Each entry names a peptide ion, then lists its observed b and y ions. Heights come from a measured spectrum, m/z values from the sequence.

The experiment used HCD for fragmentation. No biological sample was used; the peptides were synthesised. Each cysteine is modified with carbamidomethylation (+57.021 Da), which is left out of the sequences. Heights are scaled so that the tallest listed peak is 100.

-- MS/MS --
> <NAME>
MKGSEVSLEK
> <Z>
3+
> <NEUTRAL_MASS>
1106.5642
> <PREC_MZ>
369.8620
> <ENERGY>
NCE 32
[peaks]
peak(147.113, 52) "y1"
peak(238.639, 5) "y4^2"
peak(260.143, 9) "b2"
peak(276.155, 48) "y2"
peak(317.164, 2) "b3"
peak(389.239, 24) "y3"
peak(404.196, 2) "b4"
peak(476.271, 100) "y4"
peak(533.239, 27) "b5"
peak(575.340, 10) "y5"
peak(848.436, 2) "y8"

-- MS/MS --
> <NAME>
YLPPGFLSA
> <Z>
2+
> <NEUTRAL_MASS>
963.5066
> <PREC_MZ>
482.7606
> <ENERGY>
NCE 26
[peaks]
peak(177.087, 100) "y2"
peak(277.155, 31) "b2"
peak(290.171, 14) "y3"
peak(591.314, 9) "y6"
peak(675.350, 53) "b6"
peak(688.366, 73) "y7"
peak(788.434, 46) "b7"

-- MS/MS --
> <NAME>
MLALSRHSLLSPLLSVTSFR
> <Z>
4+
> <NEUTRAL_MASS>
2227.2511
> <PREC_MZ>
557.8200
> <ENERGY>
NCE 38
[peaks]
peak(175.119, 21) "y1"
peak(245.132, 14) "b2"
peak(316.169, 10) "b3"
peak(322.187, 9) "y2"
peak(405.226, 3) "b7^2"
peak(405.229, 3) "y7^2"
peak(409.219, 24) "y3"
peak(448.742, 24) "b8^2"
peak(505.284, 25) "b9^2"
peak(510.267, 100) "y4"
peak(561.826, 23) "b10^2"
peak(605.342, 58) "b11^2"
peak(609.336, 28) "y5"
peak(653.869, 20) "b12^2"
peak(672.386, 4) "b6"
peak(696.367, 71) "y6"
peak(710.411, 20) "b13^2"
peak(710.414, 20) "y13^2"
peak(809.445, 21) "b7"
peak(809.452, 21) "y7"
peak(810.469, 10) "b15^2"
peak(896.477, 4) "b8"
peak(1009.561, 8) "b9"
peak(1122.645, 8) "b10"
peak(1209.677, 12) "b11"

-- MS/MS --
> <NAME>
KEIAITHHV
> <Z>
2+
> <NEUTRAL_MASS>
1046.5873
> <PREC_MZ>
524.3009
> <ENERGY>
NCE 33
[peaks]
peak(118.086, 19) "y1"
peak(247.130, 2) "y4^2"
peak(255.145, 100) "y2"
peak(258.145, 22) "b2"
peak(339.190, 1) "y6^2"
peak(371.229, 26) "b3"
peak(392.204, 34) "y3"
peak(395.732, 4) "y7^2"
peak(442.266, 12) "b4"
peak(460.253, 4) "y8^2"
peak(465.761, 32) "b8^2"
peak(493.252, 36) "y4"
peak(555.350, 11) "b5"
peak(606.336, 28) "y5"
peak(656.398, 7) "b6"
peak(677.373, 58) "y6"
peak(790.457, 67) "y7"
peak(793.457, 49) "b7"
peak(919.500, 41) "y8"

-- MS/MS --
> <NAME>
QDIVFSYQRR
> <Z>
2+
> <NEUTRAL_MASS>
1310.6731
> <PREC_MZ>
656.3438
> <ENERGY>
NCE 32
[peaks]
peak(175.119, 21) "y1"
peak(244.093, 25) "b2"
peak(331.220, 1) "y2"
peak(355.191, 2) "y5^2"
peak(357.177, 23) "b3"
peak(428.725, 5) "y6^2"
peak(456.245, 5) "b4"
peak(459.279, 1) "y3"
peak(478.259, 7) "y7^2"
peak(534.801, 100) "y8^2"
peak(569.288, 1) "b9^2"
peak(592.315, 5) "y9^2"
peak(603.314, 1) "b5"
peak(622.342, 2) "y4"
peak(709.374, 6) "y5"
peak(856.442, 10) "y6"
peak(955.511, 7) "y7"
peak(1068.595, 2) "y8"
peak(1137.569, 6) "b9"
peak(1183.622, 1) "y9"